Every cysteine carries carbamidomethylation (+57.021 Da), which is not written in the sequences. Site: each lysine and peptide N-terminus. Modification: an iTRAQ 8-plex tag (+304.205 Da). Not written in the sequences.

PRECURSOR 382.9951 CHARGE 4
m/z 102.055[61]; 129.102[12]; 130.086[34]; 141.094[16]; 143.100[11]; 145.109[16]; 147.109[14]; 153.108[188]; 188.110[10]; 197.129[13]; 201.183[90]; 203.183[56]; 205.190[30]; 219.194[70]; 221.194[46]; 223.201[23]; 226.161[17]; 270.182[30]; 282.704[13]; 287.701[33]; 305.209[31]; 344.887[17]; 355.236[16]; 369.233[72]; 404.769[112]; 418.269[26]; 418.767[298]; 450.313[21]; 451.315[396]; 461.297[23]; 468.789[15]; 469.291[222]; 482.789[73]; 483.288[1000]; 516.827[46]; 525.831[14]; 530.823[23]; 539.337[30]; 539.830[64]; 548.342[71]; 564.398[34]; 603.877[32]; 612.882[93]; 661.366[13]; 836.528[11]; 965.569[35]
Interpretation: LRYVEIK - 0.65; LRYVELK - 0.30
The I/L forms fit the peaks equally well.
Peak identities under the best match:
- y1, 451.315
- y1²⁺, 226.161
- y2, 564.398
- y2²⁺, 282.704
- b2²⁺, 287.701
- b3²⁺, 369.233
- b4, 836.528
- b4²⁺, 418.767
- b5, 965.569
- b5²⁺, 483.288
- b6²⁺, 539.830
- b6-H2O²⁺, 530.823
- imm E, 102.055
- cleaved tag, 305.209

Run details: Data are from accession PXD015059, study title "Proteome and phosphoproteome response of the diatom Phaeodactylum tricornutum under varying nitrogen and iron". This one is from Phaeodactylum tricornutum. Digest: trypsin. Mass spectrometer used: LTQ Orbitrap Velos.